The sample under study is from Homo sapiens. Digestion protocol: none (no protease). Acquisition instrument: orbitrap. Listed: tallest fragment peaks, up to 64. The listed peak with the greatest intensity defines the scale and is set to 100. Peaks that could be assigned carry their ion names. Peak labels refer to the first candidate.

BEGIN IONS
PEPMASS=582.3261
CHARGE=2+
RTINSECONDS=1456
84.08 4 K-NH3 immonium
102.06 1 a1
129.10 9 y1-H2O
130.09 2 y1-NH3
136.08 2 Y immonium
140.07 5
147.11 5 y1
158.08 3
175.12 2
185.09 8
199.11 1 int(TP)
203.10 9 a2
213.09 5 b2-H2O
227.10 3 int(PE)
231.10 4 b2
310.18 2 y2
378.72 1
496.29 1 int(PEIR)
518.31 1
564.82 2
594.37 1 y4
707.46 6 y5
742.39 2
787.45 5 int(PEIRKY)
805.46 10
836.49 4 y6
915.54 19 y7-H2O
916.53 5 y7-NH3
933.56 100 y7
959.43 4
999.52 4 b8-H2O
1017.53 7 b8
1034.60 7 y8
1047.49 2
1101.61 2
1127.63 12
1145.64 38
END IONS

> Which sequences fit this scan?
ETPEIRKYK
Confidence in the match: very strong

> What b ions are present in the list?
b2 and b8.

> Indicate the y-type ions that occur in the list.
y1, y2, y4, y5, y6, y7 and y8.

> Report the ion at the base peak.
m/z 933.56 represents y7, namely the last 7 residues (PEIRKYK), charge 1+.

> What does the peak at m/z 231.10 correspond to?
Identity of m/z 231.10: b2 - the first 2 residues (ET), charge 1+.